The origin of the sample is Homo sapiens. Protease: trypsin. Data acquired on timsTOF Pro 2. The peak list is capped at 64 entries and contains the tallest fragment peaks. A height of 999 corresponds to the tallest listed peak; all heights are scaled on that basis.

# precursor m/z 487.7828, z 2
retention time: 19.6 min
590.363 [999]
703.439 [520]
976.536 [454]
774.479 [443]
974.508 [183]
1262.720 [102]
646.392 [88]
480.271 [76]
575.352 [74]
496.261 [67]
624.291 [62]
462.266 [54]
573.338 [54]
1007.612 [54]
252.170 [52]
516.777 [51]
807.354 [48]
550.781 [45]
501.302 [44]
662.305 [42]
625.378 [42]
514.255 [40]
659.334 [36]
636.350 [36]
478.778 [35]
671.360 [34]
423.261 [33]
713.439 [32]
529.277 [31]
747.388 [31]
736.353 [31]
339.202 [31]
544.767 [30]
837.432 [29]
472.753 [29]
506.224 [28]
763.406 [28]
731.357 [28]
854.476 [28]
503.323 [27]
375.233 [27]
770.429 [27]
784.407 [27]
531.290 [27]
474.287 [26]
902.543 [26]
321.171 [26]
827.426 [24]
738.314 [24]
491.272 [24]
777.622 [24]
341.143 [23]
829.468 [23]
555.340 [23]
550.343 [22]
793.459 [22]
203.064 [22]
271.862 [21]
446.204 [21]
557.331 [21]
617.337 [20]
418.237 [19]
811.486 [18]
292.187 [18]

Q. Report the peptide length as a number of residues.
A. The peptide has 9 residues.

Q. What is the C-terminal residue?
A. Lysine, symbol K.

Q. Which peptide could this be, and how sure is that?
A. {"EAAISSLRK": "99%"}

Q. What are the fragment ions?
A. y5 at 590.363, y6 at 703.439, y7 at 774.479, y5-NH3 at 573.338, y4²⁺ at 252.170, p-H2O²⁺ at 478.778, y8²⁺ at 423.261, y4 at 503.323

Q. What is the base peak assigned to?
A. What appears at m/z 590.363 is y5, namely the last 5 residues (SSLRK), charge 1+.

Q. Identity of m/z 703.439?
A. You are looking at y6 at m/z 703.439, which corresponds to the last 6 residues (ISSLRK), charge 1+.

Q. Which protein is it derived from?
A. Golgin subfamily A member 4 (GOLGA4, Q13439), residues 1393 to 1401.

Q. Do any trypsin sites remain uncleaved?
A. The sequence shows 1: after R8.